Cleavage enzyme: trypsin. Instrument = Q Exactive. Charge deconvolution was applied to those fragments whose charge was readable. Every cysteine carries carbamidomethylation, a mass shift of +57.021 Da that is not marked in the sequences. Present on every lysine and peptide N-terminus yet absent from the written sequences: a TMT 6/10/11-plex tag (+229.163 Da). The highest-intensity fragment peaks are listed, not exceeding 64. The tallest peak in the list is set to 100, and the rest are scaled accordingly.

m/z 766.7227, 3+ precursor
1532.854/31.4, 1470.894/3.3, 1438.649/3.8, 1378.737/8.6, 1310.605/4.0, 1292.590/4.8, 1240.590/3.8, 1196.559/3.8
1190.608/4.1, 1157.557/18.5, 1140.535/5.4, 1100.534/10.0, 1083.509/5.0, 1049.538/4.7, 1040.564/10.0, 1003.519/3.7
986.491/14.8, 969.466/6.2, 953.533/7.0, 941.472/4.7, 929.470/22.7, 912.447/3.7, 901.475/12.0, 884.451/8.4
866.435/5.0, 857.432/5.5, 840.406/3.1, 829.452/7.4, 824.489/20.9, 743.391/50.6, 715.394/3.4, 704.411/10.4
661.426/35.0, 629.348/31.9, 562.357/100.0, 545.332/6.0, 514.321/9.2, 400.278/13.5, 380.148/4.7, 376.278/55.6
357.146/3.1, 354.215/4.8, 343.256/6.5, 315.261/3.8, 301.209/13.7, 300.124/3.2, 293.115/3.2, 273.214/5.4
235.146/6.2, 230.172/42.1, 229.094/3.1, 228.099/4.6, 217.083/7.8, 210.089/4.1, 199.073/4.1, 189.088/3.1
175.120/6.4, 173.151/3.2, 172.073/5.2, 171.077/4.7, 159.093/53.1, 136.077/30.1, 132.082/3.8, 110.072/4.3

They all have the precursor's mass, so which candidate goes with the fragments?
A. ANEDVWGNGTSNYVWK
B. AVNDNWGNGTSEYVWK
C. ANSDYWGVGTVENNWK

AVNDNWGNGTSEYVWK (B). Matched b and y ions: 5 for A, 15 for B and 3 for C.

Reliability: very high
Fragment ions:
- imm(Y), 136.077
- imm(W), 159.093
- internal TS-H2O, 171.077
- internal GN, 172.073
- internal TS, 189.088
- internal SE-H2O, 199.073
- internal SE, 217.083
- internal GNG, 229.094
- cleaved tag, 230.172
- a1, 273.214
- internal EY, 293.115
- b1, 301.209
- y1, 376.278
- internal SEY, 380.148
- b2, 400.278
- b3, 514.321
- y2-NH3, 545.332
- y2, 562.357
- b4, 629.348
- y3, 661.426
- a5, 715.394
- b5, 743.391
- y4, 824.489
- a6, 901.475
- b6-NH3, 912.447
- b6, 929.470
- y5, 953.533
- b7-NH3, 969.466
- b7, 986.491
- y6, 1040.564
- b8-NH3, 1083.509
- b8, 1100.534
- b9-NH3, 1140.535
- b9, 1157.557
- b10-H2O, 1240.590